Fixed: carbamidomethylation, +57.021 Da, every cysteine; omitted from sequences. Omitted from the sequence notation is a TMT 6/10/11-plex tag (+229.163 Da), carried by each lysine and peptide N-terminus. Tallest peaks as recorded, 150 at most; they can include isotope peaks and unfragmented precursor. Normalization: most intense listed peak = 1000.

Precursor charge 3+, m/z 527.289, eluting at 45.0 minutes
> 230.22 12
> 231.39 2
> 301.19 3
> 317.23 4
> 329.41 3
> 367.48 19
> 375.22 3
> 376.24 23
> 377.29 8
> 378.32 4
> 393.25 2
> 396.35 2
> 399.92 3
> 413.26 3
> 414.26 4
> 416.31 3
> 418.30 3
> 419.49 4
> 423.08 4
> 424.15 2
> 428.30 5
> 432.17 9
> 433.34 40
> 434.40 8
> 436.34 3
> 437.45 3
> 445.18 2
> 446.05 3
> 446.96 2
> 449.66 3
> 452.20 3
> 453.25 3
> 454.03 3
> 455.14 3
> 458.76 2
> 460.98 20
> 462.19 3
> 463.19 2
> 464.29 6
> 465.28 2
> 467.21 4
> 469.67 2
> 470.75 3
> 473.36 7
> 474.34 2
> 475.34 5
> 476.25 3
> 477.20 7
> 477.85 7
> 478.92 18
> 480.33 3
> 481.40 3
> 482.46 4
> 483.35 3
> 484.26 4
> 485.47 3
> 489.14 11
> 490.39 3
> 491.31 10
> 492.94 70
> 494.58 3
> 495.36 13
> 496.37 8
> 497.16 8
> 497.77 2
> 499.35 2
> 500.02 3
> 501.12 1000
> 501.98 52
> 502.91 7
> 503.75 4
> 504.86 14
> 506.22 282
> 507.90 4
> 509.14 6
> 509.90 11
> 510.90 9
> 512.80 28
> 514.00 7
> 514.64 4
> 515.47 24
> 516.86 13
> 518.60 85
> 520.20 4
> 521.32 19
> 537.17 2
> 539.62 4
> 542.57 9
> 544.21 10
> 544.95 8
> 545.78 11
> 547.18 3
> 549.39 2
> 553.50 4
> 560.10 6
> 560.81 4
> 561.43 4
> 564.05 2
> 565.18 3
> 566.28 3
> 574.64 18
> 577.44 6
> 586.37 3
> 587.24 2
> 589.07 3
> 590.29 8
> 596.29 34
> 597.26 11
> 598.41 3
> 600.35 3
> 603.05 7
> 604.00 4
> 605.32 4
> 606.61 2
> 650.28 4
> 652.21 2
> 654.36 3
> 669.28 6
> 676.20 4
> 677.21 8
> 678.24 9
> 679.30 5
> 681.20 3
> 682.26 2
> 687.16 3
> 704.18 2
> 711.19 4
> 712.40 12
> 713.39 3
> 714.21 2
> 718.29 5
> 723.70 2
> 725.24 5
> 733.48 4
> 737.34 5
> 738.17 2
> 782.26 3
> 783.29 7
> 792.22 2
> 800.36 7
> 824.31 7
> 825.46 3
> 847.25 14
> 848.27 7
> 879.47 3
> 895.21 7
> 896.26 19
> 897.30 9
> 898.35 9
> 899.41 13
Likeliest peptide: M[Oxidation]DLIEHYGK [90%]
Modified residues: oxidation on M1 | Elemental formula: C65[13C]8H116N14[15N]2O20S | Intensity explained: 8% | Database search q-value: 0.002 | Protein: GPN-loop GTPase 2 (GPN2, Q9H9Y4) | Taxon: Homo sapiens | Measured neutral mass: 1578.845 Da | Order not shown by the fragments: M1-H6
Labelled peaks:
- 376.24: y1
- 377.29: y1+i
- 433.34: y2
- 434.40: y2+i
- 492.94: b6^2
- 596.29: y3
- 597.26: y3+i

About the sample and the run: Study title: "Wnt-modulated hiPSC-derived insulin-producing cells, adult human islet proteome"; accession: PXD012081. The sample analysed here came from Homo sapiens. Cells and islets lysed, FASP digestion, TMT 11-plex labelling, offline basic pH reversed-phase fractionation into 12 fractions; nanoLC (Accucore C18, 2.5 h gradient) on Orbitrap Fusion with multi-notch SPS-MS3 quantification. Conditions of this sample: run type: fraction series; material: hiPSC-derived pancreatic endocrine cells and adult pancreatic islets (mixed in TMT pool); extract: basic pH reversed-phase peptide fraction. The digest was prepared with trypsin. These are CID spectra acquired on Orbitrap Fusion. Low-resolution MS/MS; allow 0.5 m/z on fragment masses.